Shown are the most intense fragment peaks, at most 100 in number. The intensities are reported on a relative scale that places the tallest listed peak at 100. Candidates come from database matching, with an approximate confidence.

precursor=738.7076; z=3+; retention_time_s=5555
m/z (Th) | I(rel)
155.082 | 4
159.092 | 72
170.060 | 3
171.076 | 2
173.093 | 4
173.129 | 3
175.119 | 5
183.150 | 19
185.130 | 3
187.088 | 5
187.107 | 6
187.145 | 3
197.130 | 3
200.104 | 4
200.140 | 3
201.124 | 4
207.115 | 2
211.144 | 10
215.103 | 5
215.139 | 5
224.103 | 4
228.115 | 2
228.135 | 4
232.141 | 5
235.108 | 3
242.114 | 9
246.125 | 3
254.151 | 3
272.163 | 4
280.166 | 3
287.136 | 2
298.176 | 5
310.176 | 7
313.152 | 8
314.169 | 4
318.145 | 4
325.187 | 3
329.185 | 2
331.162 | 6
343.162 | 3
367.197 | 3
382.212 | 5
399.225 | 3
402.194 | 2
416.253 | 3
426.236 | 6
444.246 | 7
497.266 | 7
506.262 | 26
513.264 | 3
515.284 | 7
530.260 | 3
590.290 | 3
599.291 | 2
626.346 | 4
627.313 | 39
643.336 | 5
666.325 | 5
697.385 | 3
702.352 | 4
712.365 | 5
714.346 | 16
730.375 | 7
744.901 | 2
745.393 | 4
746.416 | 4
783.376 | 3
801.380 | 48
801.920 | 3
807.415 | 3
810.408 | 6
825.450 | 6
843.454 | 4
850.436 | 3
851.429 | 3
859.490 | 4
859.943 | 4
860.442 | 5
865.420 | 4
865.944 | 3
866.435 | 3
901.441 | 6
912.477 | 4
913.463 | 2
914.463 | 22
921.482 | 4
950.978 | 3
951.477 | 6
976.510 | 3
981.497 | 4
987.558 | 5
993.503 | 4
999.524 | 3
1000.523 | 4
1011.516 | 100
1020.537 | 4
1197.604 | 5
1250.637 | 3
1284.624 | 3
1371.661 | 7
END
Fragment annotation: y2+ = 310.176; y4+ = 530.260; y5+ = 627.313; y6+ = 714.346; y7+ = 801.380; y8+ = 914.463; y9+ = 1011.516; y9++ = 506.262; y10+ = 1197.604; y11+ = 1284.624; y12+ = 1371.661; b2+ = 173.093; b4+ = 331.162; b5+ = 444.246; b6+ = 515.284; b7+ = 643.336; b8+ = 730.375; b9+ = 843.454; y7-H2O+ = 783.376; y9-H2O+ = 993.503; y10-H2O++ = 590.290; b2-H2O+ = 155.082; b3-H2O+ = 242.114; b4-H2O+ = 313.152; b5-H2O+ = 426.236; b6-H2O+ = 497.266; b8-H2O+ = 712.365; b9-H2O+ = 825.450; b10-H2O+ = 912.477; b10-NH3+ = 913.463; a5+ = 416.253; int(SI-CO) = 173.129; int(PL-CO) = 183.150; int(AL) = 185.130; int(AQ) = 200.104; int(SI) = 201.124; int(PL) = 211.144; int(SAL-H2O) = 254.151; int(SAL) = 272.163; int(PLS-H2O) = 280.166; int(AQS) = 287.136; int(PLS) = 298.176; int(PGY) = 318.145; int(QSI) = 329.185; imm W = 159.092
Sequence: ATSALAQSISSWPLSSPGYYK
Reliability: very strong, 99%
Modifications: none
Formula: C101H152N24O32
Calculated mass: 2213.1004 Da
Share of listed intensity explained: 72%
Precursor neutral mass: 2213.101 Da
Order not fixed by the main ion series: A1-T2, S3-A4, G18-Y19, Y20-K21

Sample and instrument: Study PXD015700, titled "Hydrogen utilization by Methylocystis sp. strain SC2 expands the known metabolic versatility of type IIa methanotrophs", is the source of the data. Sampled organism(s): Methylocystis hydrogenophila. Experimental condition: strain: SC2; material: cells. Enzymatic digestion was performed using trypsin. These spectra were measured on Q Exactive.